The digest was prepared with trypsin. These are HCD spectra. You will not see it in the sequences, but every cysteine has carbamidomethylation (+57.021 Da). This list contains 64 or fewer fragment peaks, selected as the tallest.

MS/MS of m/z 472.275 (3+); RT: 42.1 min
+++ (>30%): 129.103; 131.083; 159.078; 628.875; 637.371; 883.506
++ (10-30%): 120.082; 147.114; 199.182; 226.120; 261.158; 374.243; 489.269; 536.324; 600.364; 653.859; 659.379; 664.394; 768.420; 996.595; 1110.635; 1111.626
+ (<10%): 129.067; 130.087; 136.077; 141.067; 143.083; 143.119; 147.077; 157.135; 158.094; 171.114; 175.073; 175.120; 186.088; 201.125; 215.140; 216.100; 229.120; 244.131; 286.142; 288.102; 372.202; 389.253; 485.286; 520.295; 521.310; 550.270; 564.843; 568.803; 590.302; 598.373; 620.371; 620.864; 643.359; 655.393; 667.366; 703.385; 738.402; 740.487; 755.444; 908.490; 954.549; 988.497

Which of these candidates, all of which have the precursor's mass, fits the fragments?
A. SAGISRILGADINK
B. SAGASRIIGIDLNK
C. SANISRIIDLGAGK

It is B, SAGASRIIGIDLNK. Number of matched b and y ions: 10 for A, 13 for B and 4 for C.

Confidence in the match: 99%
Explained peaks:
- 129.07: internal AG
- 129.10: y1-H2O
- 130.09: y1-NH3
- 131.08: y2^2
- 141.07: b2-H2O
- 143.12: internal IG-CO
- 147.11: y1
- 159.08: b2
- 171.11: internal IG
- 201.13: internal ID-CO
- 216.10: b3
- 229.12: internal ID
- 244.13: y2-NH3
- 261.16: y2
- 286.14: internal GID
- 372.20: internal GASR
- 374.24: y3
- 489.27: y4
- 564.84: y10^2
- 600.36: y11^2
- 628.88: y12^2
- 643.36: b7
- 655.39: y13-H2O^2
- 659.38: y6
- 664.39: y13^2